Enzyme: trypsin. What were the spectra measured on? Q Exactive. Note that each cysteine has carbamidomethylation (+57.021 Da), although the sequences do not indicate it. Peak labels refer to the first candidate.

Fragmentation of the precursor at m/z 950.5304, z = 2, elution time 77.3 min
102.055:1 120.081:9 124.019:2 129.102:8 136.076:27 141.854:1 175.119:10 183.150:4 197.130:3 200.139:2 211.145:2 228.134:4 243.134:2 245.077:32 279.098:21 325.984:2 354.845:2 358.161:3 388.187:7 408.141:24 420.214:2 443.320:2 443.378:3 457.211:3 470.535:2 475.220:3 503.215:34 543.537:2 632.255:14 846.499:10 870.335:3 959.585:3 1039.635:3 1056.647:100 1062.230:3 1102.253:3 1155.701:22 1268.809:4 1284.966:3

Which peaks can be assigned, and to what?
- immonium E, 102.055
- immonium Y, 136.076
- y1, 175.119
- int. PI-CO, 183.150
- a2, 197.130
- int. PI, 211.145
- int. EI, 243.134
- int. DE, 245.077
- int. YD, 279.098
- int. DEI, 358.161
- b3, 388.187
- int. YDE, 408.141
- a4, 475.220
- b4, 503.215
- b5, 632.255
- y7, 846.499
- y8, 959.585
- y9-NH3, 1039.635
- y9, 1056.647
- y10, 1155.701
- y11, 1268.809

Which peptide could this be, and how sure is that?
(pyro)-QIYDEIVPISTELLKR
Chance of being right: 99%

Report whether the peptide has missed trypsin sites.
1 missed: after K15.